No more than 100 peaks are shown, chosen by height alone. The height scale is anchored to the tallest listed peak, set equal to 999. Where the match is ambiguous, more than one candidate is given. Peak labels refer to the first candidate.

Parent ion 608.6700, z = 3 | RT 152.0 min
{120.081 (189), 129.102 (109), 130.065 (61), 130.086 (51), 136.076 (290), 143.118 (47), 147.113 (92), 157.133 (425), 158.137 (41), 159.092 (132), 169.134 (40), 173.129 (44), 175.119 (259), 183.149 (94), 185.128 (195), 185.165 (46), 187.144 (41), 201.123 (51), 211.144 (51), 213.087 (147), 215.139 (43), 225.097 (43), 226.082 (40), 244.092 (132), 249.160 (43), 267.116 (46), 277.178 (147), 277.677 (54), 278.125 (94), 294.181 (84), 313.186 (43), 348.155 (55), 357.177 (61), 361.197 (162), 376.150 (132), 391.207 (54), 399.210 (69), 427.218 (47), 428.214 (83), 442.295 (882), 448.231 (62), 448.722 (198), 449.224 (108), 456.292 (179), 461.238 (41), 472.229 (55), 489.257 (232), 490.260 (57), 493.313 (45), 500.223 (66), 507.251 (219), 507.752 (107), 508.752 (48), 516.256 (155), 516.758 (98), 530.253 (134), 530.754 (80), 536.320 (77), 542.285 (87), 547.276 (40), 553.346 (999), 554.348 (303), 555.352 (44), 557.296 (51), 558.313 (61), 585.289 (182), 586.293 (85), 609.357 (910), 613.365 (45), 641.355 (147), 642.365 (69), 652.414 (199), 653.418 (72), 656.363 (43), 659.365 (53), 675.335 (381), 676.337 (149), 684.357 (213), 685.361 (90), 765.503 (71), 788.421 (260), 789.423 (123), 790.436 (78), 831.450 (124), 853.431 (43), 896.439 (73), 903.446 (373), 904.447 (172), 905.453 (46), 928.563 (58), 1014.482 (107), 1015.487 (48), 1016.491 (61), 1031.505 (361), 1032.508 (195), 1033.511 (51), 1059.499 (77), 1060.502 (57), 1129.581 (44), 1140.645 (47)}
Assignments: y1 +R 175.119; y4 +PAL 456.292; y5 +P 553.346; y5 2+ 277.178; y6 +V 652.414; y7 +L 765.503; y8 +Y 928.563; y10 +PD 1140.645; b2 +[+43.0058]-PH 278.125; b3 +L 391.207; b4 +G 448.231; b5 +H 585.289; b6 +V 684.357; b8 +PD 896.439; b8 2+ 448.722; b9 +Y 1059.499; b9 2+ 530.253; y5-NH3 536.320; a5 557.296; a6 656.363; a9 1031.505; int(VPP) 294.181; int(PDY) 376.150; imm Y 136.076; y5 2+ iso1 277.677; b8 2+ iso1 449.224; b9 2+ iso1 530.754; y5 iso1 554.348; y5 iso2 555.352; b5 iso1 586.293; y6 iso1 653.418; b6 iso1 685.361; a9 iso1 1032.508; a9 iso2 1033.511; b9 iso1 1060.502
Potential peptides:
- [+43.0058]-PHLGHVPDYLVPPALR [0.90]
Calculated monoisotopic mass: 1822.9842 Da | Precursor error: +2.2 ppm | Matched intensity: 39% | Source protein: Probable ATP-dependent RNA helicase DDX56 (DDX56, Q9NY93) | Residues: 487-502

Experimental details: The sample comes from Homo sapiens. Conditions of this sample: run type: fraction series; strain: HEK293; material: cells; dose: 250 µg peptide; fraction: 05. For digestion, trypsin was used. How were the ions fragmented? By HCD.